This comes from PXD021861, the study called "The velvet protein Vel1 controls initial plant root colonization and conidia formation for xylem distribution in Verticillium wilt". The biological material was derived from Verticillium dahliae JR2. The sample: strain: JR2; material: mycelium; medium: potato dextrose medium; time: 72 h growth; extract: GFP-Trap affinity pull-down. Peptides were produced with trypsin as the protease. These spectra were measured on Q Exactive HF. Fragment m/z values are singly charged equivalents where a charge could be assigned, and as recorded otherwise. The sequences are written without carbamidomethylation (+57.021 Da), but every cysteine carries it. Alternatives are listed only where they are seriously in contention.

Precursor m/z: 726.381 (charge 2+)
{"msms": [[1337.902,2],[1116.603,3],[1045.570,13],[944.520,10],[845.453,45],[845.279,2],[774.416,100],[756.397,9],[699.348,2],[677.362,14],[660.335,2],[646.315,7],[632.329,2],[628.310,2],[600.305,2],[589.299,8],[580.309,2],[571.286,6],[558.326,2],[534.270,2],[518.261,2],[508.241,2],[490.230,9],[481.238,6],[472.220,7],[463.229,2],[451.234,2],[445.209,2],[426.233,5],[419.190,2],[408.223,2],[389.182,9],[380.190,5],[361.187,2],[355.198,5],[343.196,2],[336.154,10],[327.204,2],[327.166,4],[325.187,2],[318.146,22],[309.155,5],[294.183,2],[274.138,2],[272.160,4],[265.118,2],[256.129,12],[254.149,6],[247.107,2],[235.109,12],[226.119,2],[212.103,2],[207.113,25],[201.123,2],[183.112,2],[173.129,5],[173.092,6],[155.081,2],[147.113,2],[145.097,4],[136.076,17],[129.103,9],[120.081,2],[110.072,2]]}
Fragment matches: 147.11 is y1 +K, 294.18 is y2 +F, 580.31 is y5 +NAT, 677.36 is y6 +P, 774.42 is y7 +P, 845.45 is y8 +A, 944.52 is y9 +V, 1045.57 is y10 +T, 1116.60 is y11 +A, 235.11 is b2 +AY, 336.15 is b3 +T, 508.24 is b5 +AT, 129.10 is y1-H2O, 318.15 is b3-H2O, 389.18 is b4-H2O, 490.23 is b5-H2O, 589.30 is b6-H2O, 660.34 is b7-H2O, 207.11 is a2, 145.10 is internal TA-CO, 155.08 is internal TA-H2O, 173.09 is internal TA, 173.13 is internal TV-CO, 183.11 is internal TV-H2O, 201.12 is internal TV, 212.10 is internal PN, 247.11 is internal YT-H2O, 254.15 is internal ATV-H2O, 256.13 is internal TAT-H2O, 265.12 is internal YT, 272.16 is internal ATV, 274.14 is internal TAT, 309.16 is internal PPN, 343.20 is internal ATVA, 380.19 is internal APPN, 481.24 is internal PPNAT, 628.31 is internal PPNATF, 120.08 is immonium F, 136.08 is immonium Y
Top candidate: AYTATVAPPNATFK
Reliability: secure
Other possibilities: none
Mods: none; Matched intensity: 83%; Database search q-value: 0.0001